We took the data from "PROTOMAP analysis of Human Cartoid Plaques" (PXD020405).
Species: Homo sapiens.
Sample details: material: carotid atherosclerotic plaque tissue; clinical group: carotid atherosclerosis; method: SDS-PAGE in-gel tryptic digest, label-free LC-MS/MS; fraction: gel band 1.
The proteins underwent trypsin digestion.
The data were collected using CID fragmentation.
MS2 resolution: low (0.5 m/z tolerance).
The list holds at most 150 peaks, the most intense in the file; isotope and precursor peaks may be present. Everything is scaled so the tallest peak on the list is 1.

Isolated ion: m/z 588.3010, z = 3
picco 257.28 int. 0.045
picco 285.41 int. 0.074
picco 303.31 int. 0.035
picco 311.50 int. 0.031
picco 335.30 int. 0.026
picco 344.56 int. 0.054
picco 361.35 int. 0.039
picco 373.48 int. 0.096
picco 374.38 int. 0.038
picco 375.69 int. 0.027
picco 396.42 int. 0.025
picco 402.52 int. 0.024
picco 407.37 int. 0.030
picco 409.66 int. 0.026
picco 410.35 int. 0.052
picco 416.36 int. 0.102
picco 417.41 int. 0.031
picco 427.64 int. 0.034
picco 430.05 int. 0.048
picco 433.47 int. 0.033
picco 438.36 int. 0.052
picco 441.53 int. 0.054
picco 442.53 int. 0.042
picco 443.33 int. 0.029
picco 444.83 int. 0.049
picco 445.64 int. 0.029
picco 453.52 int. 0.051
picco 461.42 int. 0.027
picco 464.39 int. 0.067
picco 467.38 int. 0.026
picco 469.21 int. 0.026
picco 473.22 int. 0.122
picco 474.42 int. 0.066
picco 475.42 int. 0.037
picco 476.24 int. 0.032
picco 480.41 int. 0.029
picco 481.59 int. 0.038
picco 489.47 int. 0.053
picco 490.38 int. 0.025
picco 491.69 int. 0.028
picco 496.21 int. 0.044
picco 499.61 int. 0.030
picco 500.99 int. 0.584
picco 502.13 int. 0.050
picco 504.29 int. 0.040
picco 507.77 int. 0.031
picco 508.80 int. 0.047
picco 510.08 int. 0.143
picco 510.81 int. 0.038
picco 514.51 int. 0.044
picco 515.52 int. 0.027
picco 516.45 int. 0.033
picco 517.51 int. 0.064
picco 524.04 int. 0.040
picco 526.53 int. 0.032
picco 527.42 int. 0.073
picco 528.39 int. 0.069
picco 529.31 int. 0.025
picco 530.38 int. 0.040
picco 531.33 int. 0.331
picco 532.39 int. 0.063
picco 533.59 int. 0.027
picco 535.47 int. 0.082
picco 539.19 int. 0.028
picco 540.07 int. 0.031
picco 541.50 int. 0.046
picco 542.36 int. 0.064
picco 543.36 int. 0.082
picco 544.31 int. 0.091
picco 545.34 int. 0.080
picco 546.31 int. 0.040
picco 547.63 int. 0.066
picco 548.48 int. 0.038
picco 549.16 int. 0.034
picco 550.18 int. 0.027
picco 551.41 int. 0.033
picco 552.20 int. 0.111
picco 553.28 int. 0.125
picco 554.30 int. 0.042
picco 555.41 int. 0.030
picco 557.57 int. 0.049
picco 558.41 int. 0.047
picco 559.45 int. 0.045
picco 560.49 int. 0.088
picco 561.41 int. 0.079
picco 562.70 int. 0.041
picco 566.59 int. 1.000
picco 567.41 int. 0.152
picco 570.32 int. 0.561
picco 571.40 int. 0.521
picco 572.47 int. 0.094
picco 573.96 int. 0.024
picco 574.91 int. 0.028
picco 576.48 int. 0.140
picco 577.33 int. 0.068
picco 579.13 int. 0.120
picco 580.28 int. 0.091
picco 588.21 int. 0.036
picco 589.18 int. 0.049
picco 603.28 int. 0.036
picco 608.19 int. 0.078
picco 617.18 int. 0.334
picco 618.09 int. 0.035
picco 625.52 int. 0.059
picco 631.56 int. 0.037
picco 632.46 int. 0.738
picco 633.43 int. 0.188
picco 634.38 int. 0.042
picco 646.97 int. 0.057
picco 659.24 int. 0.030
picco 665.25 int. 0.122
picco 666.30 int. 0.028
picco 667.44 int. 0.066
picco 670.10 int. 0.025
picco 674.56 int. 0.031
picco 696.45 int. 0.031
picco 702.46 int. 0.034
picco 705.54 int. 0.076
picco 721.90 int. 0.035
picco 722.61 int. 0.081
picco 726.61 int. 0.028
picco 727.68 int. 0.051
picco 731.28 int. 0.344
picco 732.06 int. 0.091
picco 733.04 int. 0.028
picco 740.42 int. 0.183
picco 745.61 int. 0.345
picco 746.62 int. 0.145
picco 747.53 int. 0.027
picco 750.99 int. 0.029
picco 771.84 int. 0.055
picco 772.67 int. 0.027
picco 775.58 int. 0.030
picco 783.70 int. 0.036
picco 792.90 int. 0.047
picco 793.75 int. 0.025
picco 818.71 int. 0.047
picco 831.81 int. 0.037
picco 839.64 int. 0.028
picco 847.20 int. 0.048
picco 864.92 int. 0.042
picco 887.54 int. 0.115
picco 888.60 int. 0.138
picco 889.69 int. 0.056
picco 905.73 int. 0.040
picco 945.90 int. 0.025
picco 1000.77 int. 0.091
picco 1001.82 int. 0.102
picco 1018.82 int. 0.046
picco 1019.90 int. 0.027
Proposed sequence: [Carbamidomethyl]-NIQEYLSILTDPDGK (0.45); NIQE[Carbamidomethyl]YLSILTDPDGK (0.25); anything else (0.30)
Measured neutral mass: 1761.881 Da
Fragment assignments under the best match: {"373.48": "y7(2+)", "416.36": "y4", "417.41": "y4 13C", "473.22": "y9(2+)", "500.99": "b8-H2O(2+)", "510.08": "b8(2+)", "531.33": "y5", "532.39": "y5 13C", "542.36": "b4", "566.59": "b9(2+)", "617.18": "b10(2+)", "632.46": "y6", "633.43": "y6 13C", "705.54": "b5", "745.61": "y7", "746.62": "y7 13C", "887.54": "b7-H2O"}